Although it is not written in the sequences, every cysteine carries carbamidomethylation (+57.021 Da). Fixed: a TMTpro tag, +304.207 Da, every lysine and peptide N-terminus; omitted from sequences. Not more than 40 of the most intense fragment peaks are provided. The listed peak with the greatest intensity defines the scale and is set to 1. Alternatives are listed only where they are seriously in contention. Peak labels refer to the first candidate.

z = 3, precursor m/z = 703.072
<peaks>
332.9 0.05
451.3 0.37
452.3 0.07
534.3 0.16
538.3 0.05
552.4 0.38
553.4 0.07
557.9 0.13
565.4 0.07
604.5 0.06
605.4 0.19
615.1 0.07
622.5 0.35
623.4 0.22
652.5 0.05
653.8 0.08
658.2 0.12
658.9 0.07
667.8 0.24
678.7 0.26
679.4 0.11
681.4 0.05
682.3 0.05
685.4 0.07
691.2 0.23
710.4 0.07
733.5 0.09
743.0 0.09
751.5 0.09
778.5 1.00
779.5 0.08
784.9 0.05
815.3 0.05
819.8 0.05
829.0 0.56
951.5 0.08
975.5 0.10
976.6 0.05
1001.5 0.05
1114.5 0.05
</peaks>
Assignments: 451.3 [y1], 452.3 [y1 iso1], 534.3 [b2], 552.4 [y2], 553.4 [y2 iso1], 557.9 [b7(2+)], 605.4 [y3-18], 622.5 [b8(2+)], 623.4 [y3], 678.7 [b9(2+)], 681.4 [y9-18(2+)], 710.4 [b4-18], 733.5 [y4-18], 743.0 [b10(2+)], 751.5 [y4], 778.5 [b11(2+)], 829.0 [b12(2+)], 975.5 [y6-18], 1001.5 [b6], 1114.5 [b7]
Matches:
- TQPPSWLELQATK (0.99)
Mods: only the fixed ones
Elemental formula: C84[13C]14H157N19[15N]4O27
Monoisotopic mass: 2106.1970 Da
Intensity explained: 72%
Backbone bonds with an ion: 8 of 12
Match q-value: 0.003
Source protein: Unconventional myosin-VIIa (MYO7A, Q13402)
Neutral mass: 2106.194 Da
Residues the ladder does not order: T1-Q2, P3-W6

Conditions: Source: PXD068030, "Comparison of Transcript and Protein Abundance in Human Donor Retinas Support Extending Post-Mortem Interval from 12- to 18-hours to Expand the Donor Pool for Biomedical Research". Species: Homo sapiens. Sample conditions: material: retina (macular punch inferior to fovea); mixed in multiplex: post-mortem interval 12 h and 18 h, 7 donors; fraction: high pH fraction 31% acetonitrile. The digest was prepared with trypsin. How were the spectra acquired? On Orbitrap Eclipse, using CID. Fragment tolerance: 0.5 m/z.